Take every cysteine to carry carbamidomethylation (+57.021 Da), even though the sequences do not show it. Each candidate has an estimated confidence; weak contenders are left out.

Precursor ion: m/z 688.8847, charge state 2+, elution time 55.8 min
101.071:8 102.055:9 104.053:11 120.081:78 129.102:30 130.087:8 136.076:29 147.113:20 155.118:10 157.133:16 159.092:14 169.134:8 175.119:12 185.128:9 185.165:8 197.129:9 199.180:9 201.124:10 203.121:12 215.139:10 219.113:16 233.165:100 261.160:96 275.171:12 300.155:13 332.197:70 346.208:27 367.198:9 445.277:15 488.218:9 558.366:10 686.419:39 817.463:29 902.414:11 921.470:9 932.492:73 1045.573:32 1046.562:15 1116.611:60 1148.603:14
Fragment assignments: 147.113 [y(1)] | 275.171 [y(3)] | 346.208 [y(4)] | 558.366 [y(6)] | 686.419 [y(8)] | 817.463 [y(9)] | 1045.573 [y(11)] | 1116.611 [y(12)] | 261.160 [b(2)] | 332.197 [b(3)] | 445.277 [b(4)] | 932.492 [b(9)] | 129.102 [y(1)-H2O] | 130.087 [y(1)-NH3] | 201.124 [y(2)-NH3] | 233.165 [a(2)] | 157.133 [internal AL-CO] | 185.128 [internal AL] | 219.113 [internal FA] | 300.155 [internal ALD] | 104.053 [M immonium] | 120.081 [F immonium]
Assignment: IFALDMGALVAGAK (0.50); or LFALDMGALVAGAK (0.50)
Observed mass: 1375.755 Da

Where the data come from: Digestion was done with trypsin.